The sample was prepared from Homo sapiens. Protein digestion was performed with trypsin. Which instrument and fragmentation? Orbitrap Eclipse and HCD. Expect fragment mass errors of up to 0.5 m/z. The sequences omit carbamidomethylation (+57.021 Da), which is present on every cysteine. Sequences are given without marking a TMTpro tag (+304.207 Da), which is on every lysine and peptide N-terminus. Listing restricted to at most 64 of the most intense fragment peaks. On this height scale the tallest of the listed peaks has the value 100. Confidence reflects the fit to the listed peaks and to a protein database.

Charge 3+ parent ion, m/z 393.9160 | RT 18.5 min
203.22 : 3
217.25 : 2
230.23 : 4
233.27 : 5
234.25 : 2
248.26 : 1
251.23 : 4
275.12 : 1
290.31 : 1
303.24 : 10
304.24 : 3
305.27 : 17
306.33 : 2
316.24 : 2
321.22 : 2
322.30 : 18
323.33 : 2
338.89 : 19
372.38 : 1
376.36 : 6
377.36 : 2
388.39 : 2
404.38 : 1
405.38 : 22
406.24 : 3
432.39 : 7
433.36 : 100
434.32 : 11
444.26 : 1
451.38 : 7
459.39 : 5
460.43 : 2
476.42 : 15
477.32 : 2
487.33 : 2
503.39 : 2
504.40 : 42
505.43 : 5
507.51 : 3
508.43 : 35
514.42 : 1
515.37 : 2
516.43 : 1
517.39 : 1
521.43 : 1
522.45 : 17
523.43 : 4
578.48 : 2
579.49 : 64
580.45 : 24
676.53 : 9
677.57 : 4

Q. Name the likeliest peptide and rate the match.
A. {"AGAPGKA": "95%"}

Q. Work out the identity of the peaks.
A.
522.45: y2+
579.49: y3+
676.53: y4+
338.89: y4++
376.36: b1+
433.36: b2+
504.40: b3+
405.38: a2+
476.42: a3+
377.36: b1+ iso1
434.32: b2+ iso1
523.43: y2+ iso1
580.45: y3+ iso1
677.57: y4+ iso1

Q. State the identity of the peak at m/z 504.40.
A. Peak at m/z 504.40, assigned b3+: the first 3 residues (AGA), charge 1+.

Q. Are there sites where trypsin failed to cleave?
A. 1, after K6.

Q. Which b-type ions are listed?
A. b1, b2 and b3.